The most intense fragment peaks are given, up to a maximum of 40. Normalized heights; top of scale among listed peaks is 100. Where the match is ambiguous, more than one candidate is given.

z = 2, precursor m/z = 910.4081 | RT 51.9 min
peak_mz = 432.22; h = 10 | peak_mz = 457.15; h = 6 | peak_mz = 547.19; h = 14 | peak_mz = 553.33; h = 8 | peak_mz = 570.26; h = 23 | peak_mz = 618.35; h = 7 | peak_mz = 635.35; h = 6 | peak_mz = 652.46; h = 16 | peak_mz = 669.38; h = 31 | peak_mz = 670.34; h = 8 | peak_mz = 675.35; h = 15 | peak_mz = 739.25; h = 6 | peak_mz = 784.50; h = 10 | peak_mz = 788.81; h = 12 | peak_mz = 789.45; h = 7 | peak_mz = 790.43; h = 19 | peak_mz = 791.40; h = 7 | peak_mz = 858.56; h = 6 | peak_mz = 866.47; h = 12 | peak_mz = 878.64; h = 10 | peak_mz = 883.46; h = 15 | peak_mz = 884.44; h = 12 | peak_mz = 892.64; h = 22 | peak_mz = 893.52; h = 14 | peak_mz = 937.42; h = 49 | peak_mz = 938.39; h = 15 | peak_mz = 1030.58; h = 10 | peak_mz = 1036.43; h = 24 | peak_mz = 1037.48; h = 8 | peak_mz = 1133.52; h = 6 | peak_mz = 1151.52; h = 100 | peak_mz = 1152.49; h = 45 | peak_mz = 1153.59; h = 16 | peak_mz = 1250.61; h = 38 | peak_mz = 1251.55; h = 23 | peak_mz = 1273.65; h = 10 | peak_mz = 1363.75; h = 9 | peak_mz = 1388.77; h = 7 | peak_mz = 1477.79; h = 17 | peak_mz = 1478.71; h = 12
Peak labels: 432.22 -> y4, 547.19 -> y5 +N[Deamidated], 618.35 -> y6 +A, 675.35 -> y7 +G, 790.43 -> y8 +D, 937.42 -> y9 +M[Oxidation], 1036.43 -> y10 +V, 1151.52 -> y11 +D, 1250.61 -> y12 +V, 1363.75 -> y13 +L, 1477.79 -> y14 +N, 739.25 -> y14++, 788.81 -> y15++ +V, 457.15 -> b4, 570.26 -> b5 +L, 669.38 -> b6 +V, 784.50 -> b7 +D, 883.46 -> b8 +V, 1030.58 -> b9 +M[Oxidation], 1273.65 -> b12 +DGA, 1388.77 -> b13 +N[Deamidated], 1133.52 -> y11-H2O, 553.33 -> b5-NH3, 652.46 -> b6-NH3, 866.47 -> b8-NH3, 670.34 -> b6 isotope, 791.40 -> y8 isotope, 938.39 -> y9 isotope, 1037.48 -> y10 isotope, 1152.49 -> y11 isotope, 1251.55 -> y12 isotope, 1478.71 -> y14 isotope
Match: DQVNLVDVM[Oxidation]DGAN[Deamidated]GAER
Confidence in the match: near certain
Molecular formula: C72H118N22O31S
Monoisotopic mass: 1818.8054 Da
Bond coverage: 12 of 16
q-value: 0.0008
Source protein: Glucose-6-phosphate isomerase (pgi, A0A1M5WR47)
Location: 21-37
Species: Butyrivibrio fibrisolvens
Measured neutral mass: 1818.802 Da

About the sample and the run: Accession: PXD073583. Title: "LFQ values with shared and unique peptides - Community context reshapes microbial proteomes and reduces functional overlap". Synthetic consortia of gut-derived bacteria were grown as single cultures, pairwise cultures and four-member communities in YCFA medium with wheat straw fiber or fructose as the carbon source. Proteomes of cell pellets and supernatants were profiled to test how community partners, versus carbon source, shape each species' protein abundance and functional overlap. Recorded for this sample: medium: YCFA medium. Digestion enzyme: trypsin. The spectra were recorded with CID fragmentation. Expect fragment mass errors of up to 0.5 m/z.